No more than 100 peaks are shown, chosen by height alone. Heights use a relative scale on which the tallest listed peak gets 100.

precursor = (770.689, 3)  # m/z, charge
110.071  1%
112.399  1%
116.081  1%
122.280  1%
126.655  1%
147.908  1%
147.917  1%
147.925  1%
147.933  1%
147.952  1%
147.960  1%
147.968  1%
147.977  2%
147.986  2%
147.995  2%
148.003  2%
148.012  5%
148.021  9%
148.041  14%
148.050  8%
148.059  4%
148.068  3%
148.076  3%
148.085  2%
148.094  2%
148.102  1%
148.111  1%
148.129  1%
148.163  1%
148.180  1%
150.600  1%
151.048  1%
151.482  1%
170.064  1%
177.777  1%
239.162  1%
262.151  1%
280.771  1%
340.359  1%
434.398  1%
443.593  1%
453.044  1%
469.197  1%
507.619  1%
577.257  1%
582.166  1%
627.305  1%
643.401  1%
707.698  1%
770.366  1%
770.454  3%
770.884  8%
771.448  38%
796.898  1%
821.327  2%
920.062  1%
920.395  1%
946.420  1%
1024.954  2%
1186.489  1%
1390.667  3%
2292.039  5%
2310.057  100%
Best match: RVSALNSVHC[+57.0215]EHVEDEGESR (0.60)
Labelled peaks: y2 at 262.151 | y5 at 577.257 | y7 at 821.327 | y10 at 1186.489 | b11²⁺ at 627.305 | b12 at 1390.667 | b18²⁺ at 1024.954 | precursor at 2310.057 | Imm-H at 110.071

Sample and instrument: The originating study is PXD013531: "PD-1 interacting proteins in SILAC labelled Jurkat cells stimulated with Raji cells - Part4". organism=Homo sapiens. Experimental condition: strain: Jurkat T cells with heavy-labelled Raji B cells; material: PD-1-OST affinity-purified complexes from cell lysate; extract: Strep-Tactin affinity purification. Protein cleavage by trypsin. Note that the instrument was Orbitrap Fusion Lumos. Fragment m/z values are singly charged equivalents where a charge could be assigned, and as recorded otherwise.